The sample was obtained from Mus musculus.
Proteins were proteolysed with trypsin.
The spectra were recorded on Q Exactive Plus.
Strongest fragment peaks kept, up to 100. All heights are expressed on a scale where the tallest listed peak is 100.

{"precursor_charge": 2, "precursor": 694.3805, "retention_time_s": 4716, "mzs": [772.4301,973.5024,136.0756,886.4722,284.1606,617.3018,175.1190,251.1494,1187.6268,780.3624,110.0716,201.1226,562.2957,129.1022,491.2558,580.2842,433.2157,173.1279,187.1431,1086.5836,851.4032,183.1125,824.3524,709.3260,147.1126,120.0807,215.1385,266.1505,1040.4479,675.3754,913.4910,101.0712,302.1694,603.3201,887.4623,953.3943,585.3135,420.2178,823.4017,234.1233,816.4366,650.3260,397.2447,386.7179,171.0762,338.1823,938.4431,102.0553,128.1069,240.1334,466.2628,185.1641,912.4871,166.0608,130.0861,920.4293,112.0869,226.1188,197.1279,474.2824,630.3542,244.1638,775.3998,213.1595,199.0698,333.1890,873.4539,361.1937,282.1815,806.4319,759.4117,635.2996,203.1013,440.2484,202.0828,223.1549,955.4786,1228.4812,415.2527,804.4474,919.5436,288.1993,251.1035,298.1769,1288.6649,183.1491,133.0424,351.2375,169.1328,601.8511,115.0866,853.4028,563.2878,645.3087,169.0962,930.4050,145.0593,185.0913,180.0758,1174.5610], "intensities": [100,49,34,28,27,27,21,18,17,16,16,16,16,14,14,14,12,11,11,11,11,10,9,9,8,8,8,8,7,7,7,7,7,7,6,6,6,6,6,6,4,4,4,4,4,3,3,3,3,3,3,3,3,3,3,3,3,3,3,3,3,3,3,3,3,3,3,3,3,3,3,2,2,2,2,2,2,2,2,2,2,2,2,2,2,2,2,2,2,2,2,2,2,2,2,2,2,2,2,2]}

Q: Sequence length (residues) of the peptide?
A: The peptide is 14 residues long.

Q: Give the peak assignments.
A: y8 at 772.43 | y10 at 973.50 | y9 at 886.47 | b3-H2O at 284.16 | y1 at 175.12 | y12 at 1187.63 | b2 at 201.12 | y6 at 562.30 | y5 at 491.26 | a2 at 173.13 | internal-TL-CO at 187.14 | y11 at 1086.58 | b2-H2O at 183.11 | internal-TL at 215.14 | y7 at 675.38 | b3 at 302.17 | y12-H2O 2+ at 585.31 | y4 at 420.22 | b4-H2O at 397.24 | y8 2+ at 386.72 | imm R-NH3 at 112.09 | internal-TL-H2O at 197.13 | y3 at 333.19 | internal-PLA at 282.18 | internal-TT at 203.10 | internal-PLAAS at 440.25 | internal-SN at 202.08 | b4 at 415.25 | y13 at 1288.66 | internal-TT-H2O at 185.09

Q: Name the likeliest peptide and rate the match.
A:
* VTTLSNPLAASASR | 0.99